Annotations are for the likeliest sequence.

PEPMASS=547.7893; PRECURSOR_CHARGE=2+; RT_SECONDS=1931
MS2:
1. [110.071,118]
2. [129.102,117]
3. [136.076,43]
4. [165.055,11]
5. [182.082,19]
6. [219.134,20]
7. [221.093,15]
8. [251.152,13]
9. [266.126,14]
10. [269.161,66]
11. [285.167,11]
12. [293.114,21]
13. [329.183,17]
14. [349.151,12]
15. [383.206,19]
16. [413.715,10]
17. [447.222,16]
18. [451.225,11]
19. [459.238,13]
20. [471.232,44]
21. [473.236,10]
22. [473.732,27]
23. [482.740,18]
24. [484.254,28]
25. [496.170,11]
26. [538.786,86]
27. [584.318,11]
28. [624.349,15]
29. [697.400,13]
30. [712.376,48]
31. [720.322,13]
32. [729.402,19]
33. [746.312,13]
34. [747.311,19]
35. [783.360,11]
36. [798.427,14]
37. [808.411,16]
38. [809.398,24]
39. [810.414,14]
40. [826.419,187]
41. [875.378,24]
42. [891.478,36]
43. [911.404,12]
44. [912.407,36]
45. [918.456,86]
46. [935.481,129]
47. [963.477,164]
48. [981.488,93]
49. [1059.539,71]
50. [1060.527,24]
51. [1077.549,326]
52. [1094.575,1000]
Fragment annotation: 269.16 is y2, 383.21 is y3, 624.35 is y5, 810.41 is y7, 285.17 is b2, 471.23 is b4, 584.32 is b5, 712.38 is b6, 826.42 is b7, 413.72 is b7++, 963.48 is b8, 251.15 is y2-H2O, 808.41 is b7-H2O, 809.40 is b7-NH3, 473.24 is b8-H2O++, 473.73 is b8-NH3++, 798.43 is a7, 935.48 is a8, 538.79 is precursor-H2O++, 1094.58 is precursor, 110.07 is immonium H
Peptide call: QRADLQNHL 0.99
PTMs: none
Formula: C45H75N17O15
Mass error: +1.1 ppm
Intensity explained: 63%

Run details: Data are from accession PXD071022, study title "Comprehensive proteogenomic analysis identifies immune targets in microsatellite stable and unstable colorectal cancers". Material from Homo sapiens was analysed. The peptides went into the measurement without being digested by a protease. Data were collected on Orbitrap Ascend.